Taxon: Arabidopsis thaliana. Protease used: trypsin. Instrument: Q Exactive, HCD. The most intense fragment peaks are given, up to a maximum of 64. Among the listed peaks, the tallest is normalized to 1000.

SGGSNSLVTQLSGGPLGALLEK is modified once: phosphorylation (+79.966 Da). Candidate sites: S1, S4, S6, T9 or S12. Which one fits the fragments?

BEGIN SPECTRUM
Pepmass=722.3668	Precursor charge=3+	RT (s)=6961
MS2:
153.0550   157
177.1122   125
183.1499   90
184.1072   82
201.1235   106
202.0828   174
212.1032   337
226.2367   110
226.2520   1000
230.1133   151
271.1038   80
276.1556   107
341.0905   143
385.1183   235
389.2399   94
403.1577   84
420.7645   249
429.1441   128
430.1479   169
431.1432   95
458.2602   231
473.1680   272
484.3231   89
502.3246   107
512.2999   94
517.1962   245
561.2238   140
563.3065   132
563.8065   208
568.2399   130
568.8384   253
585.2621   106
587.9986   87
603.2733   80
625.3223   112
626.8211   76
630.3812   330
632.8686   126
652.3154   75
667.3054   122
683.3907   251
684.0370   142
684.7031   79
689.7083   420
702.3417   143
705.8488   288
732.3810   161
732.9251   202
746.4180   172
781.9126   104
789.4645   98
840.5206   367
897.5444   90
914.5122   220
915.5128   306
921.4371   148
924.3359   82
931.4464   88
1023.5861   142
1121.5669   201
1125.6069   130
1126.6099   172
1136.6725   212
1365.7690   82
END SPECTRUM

On the basis of b10 at 931.4464 and y11 at 1121.5669, the site that fits is S12, not T9. When tested against b8 at 702.3417, y14(2+) at 732.3810 and y11 at 1121.5669, the placement at S12 holds and the placement at S6 does not. With the modification on S12 there is a fit to b8 at 702.3417, y14(2+) at 732.3810 and y11 at 1121.5669; with it on S4 there is not. Modified at S12: SGGSNSLVTQLS[+79.9663]GGPLGALLEK.

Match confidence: 99%
Peak assignments:
- 689.7083: prec-H3PO4(3+)
- 840.5206: y8
- 212.1032: int(GGP)
- 630.3812: y6
- 473.1680: b6-NH3
- 568.8384: y12-H3PO4(2+)
- 683.3907: y14-H3PO4(2+)
- 420.7645: y8(2+)
- 1136.6725: y12-H3PO4
- 732.9251: y15-H3PO4(2+)
- 1121.5669: y11
- 202.0828: b3
- 732.3810: y14(2+)
- 230.1133: int(TQ)
- 702.3417: b8
- 1023.5861: y11-H3PO4
- 632.8686: y13-H3PO4(2+)
- 502.3246: y4
- 276.1556: y2
- 585.2621: b7-H2O
- 201.1235: int(SL)
- 781.9126: y15(2+)
- 789.4645: y16-H3PO4(2+)
- 512.2999: y11-H3PO4(2+)
- 389.2399: y3
- 897.5444: y9
- 931.4464: b10
- 403.1577: b5
- 1365.7690: y14-H3PO4
- 271.1038: b4-H2O
- 603.2733: b7